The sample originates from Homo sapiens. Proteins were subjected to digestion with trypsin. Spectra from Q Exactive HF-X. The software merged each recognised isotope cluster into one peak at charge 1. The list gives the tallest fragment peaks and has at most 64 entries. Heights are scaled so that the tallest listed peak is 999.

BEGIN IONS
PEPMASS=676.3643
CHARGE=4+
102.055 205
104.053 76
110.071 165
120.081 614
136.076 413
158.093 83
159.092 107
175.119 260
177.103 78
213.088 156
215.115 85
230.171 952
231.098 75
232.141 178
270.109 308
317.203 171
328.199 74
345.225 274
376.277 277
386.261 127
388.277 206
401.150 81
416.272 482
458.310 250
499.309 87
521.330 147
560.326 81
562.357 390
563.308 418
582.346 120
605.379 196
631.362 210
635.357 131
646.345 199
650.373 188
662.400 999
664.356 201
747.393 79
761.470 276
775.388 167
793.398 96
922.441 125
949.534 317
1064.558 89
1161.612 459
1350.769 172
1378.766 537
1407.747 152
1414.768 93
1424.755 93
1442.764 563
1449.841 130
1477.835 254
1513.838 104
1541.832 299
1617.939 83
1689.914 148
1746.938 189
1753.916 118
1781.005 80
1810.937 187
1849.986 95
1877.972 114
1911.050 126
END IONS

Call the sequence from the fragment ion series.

Neutral precursor mass: 2701.428 Da, from m/z 676.3643 at charge 4+.

y series, reading in from the C-terminus, initial value water plus a proton (19.018):
y1 175.119: +156.101 = R
y2 232.141: +57.022 = G
y3 345.225: +113.084 = L/I
y4 458.310: +113.085 = L/I
y5 605.379: +147.069 = F
y6 662.400: +57.021 = G
y7 761.470: +99.070 = V
y9 949.534: +188.064 = a gap that fits G + M, or S + T (order open)
y10 1064.558: +115.024 = D
y11 1161.612: +97.054 = P
y13 1617.939: +456.327 = a gap that fits K(+229.16) + V (order open)
y14 1781.005: +163.066 = Y
Difference between MH+ and the last y ion: 921.43 = an unread stretch

b ions read from the N-terminal end; the starting point is a proton (1.007):
b1 317.203: +316.196 = S with the terminal +229.16
b2 416.272: +99.069 = V
b3 563.308: +147.036 = M(+15.99)
b4 664.356: +101.048 = T
b5 793.398: +129.042 = E
b6 922.441: +129.043 = E
b8 1442.764: +520.323 = a gap that fits K(+229.16) + Y (order open)
b9 1541.832: +99.068 = V
b11 1753.916: +212.084 = a gap that fits D + P (order open)
b12 1810.937: +57.021 = G

Across the two ladders, b 1442.764 to the complement of y 1617.939: 357.26 = K(+229.16)
Across the two ladders, b 1810.937 to the complement of y 761.470: 131.04 = M

The matching peptide is (+229.16)-SVM(+15.99)TEEYK(+229.16)VPDGMVGFIIGR; 2701.422 Da is its calculated mass. The steps do not tell L from I, so the letters chosen there are not shown by the ladders.

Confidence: 0.99
Peak identities: 175.12 y1 +R | 232.14 y2 +G | 345.23 y3 +I | 458.31 y4 +I | 605.38 y5 +F | 662.40 y6 +G | 761.47 y7 +V | 949.53 y9 +GM | 1064.56 y10 +D | 1161.61 y11 +P | 1617.94 y13 +K(+229.16)V | 1781.01 y14 +Y | 317.20 b1 +(+229.16)-S | 416.27 b2 +V | 563.31 b3 +M(+15.99) | 664.36 b4 +T | 793.40 b5 +E | 922.44 b6 +E | 1442.76 b8 +YK(+229.16) | 1541.83 b9 +V | 1753.92 b11 +PD | 1810.94 b12 +G | 158.09 y1-NH3 | 215.12 y2-NH3 | 328.20 y3-NH3 | 499.31 b3-CH4SO | 646.35 b4-H2O | 775.39 b5-H2O | 1378.77 b8-CH4SO | 1424.76 b8-H2O | 1477.84 b9-CH4SO | 1689.91 b11-CH4SO | 1746.94 b12-CH4SO | 1877.97 b13-CH4SO | 388.28 a2 | 1414.77 a8 | 1513.84 a9 | 213.09 int(PD) | 231.10 int(TE) | 270.11 int(PDG) | 401.15 int(PDGM) | 521.33 int(YK(+229.16)) | 650.37 int(EYK(+229.16)) | 102.06 E immonium | 104.05 M immonium | 120.08 F immonium | 136.08 Y immonium | 230.17 tag ion